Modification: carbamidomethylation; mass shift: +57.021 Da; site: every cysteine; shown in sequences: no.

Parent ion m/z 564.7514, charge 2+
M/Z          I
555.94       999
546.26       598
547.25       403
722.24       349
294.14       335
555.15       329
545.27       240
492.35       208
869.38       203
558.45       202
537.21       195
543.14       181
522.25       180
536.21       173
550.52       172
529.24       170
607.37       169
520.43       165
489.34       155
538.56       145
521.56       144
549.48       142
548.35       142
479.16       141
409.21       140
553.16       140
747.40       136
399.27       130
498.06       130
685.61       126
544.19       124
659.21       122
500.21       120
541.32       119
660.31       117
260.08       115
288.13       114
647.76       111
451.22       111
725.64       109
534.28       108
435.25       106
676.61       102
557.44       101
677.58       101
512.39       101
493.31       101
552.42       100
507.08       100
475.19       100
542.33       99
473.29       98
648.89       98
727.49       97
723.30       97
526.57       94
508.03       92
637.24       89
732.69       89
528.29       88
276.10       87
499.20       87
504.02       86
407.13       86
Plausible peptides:
  SGDFDDGFLR, 99%
PTMs: none
Calculated monoisotopic mass: 1127.4884 Da
Mass error: -0.1 ppm
Precursor neutral mass: 1127.488 Da
Order not shown by the fragments: S1-D3, G7-R10
Explained peaks: precursor-H2O^2 at 555.94, y6 at 722.24, y4 at 492.35, y7 at 869.38, b5 at 522.25, y5 at 607.37, b3 at 260.08, y3 or y7^2 at 435.25, y6+i at 723.30, b6 at 637.24, b4 at 407.13

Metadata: Sample details: run type: standard; material: synthetic tryptic peptide pool. MS/MS on Orbitrap Fusion ETD, fragmentation by CID. MS2 resolution: low (0.5 m/z tolerance). No biological sample was used; the peptides were synthesised.